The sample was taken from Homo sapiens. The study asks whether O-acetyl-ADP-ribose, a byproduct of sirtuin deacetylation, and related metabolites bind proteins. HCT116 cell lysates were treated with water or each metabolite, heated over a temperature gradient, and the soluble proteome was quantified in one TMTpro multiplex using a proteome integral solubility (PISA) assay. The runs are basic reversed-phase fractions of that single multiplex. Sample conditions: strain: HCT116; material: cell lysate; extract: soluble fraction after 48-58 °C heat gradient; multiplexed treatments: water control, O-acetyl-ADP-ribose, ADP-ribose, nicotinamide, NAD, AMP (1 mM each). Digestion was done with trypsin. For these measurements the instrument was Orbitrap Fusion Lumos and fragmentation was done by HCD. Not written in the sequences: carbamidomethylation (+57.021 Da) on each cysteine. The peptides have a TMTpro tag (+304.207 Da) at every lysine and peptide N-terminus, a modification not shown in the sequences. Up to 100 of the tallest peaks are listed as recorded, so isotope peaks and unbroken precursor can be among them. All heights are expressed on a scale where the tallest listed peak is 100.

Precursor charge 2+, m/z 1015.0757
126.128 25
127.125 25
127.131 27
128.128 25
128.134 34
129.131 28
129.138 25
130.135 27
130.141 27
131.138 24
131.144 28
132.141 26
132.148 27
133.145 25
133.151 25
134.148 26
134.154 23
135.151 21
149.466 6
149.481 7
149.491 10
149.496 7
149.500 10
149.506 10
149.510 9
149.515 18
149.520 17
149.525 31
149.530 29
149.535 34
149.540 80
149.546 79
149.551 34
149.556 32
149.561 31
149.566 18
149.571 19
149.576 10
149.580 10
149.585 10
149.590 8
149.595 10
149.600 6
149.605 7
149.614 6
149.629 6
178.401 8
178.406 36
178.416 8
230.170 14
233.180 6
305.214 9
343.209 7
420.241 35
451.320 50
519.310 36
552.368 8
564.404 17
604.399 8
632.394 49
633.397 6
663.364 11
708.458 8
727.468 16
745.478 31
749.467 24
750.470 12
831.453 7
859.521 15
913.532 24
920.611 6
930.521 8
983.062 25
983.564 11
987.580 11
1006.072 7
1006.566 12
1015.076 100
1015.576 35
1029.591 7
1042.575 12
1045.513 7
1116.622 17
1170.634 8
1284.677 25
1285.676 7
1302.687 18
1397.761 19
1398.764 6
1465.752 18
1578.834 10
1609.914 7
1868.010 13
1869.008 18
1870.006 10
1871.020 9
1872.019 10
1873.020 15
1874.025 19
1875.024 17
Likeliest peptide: DVIINQEGEYIK
Match confidence: very high, 99%
Modified residues: only the fixed ones
Formula: C79[13C]14H151N17[15N]4O28
Monoisotopic mass: 2028.1389 Da
Share of listed intensity explained: 55%
Source protein: Echinoderm microtubule-associated protein-like 4 (EML4, Q9HC35)
Observed mass: 2028.137 Da
Peak annotations:
mz,ion
1015.08,parent^2
451.32,y1
632.39,b3
519.31,b2
1015.58,parent^2 isotope
420.24,b1
128.13,reporter ion
745.48,b4
129.13,reporter ion
131.14,reporter ion
132.15,reporter ion
130.14,reporter ion
130.14,reporter ion
127.13,reporter ion
132.14,reporter ion
134.15,reporter ion
127.13,reporter ion
128.13,reporter ion
133.15,reporter ion
133.15,reporter ion
1284.68,y8
129.14,reporter ion
126.13,reporter ion
131.14,reporter ion
913.53,y5
134.15,reporter ion
135.15,reporter ion
1397.76,y9
1302.69,b9
1465.75,b10
1116.62,b7
564.40,y2
727.47,y3
859.52,b5
1006.57,parent-NH3^2
1042.58,y6
987.58,b6
1578.83,b11
305.21,whole tag
1170.63,y7
604.40,a3
1006.07,parent-H2O^2
1285.68,y8 isotope
1609.91,y11
1398.76,y9 isotope
633.40,b3 isotope